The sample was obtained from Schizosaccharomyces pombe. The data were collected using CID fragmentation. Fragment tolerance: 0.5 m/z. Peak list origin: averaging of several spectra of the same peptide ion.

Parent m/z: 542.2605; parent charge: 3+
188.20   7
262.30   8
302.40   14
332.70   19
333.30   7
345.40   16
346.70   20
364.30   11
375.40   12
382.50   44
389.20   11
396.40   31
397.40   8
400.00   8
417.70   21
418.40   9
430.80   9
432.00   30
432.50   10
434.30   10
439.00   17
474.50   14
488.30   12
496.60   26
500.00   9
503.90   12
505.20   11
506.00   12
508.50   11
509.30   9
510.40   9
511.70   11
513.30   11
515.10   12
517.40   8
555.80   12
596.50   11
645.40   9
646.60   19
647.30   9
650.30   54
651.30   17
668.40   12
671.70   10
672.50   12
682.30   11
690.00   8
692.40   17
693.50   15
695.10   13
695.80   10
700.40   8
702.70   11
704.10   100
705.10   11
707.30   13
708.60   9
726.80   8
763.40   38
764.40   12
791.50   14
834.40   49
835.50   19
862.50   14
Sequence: AM(+15.99)AM(+15.99)RVVAIDTGDDK
Confidence in the match: secure, 99%
Close rivals: none
Elemental formula: C65H113N19O25S2
Theoretical neutral mass: 1623.7596 Da
Intensity explained: 52%
From protein: Alcohol dehydrogenase (adh1, P00332)
Marked peaks:
ion	m/z
b6++	346.70
y7++	382.50
b7++	396.40
y8++	417.70
b8++	432.00
y4	434.30
b9++	488.30
b11++	596.50
y6	650.30
y6 M+1	651.30
y12++	668.40
b13++	682.30
b6	692.40
y13++	704.10
y7	763.40
y7 M+1	764.40
b7	791.50
y8	834.40
y8 M+1	835.50
b8	862.50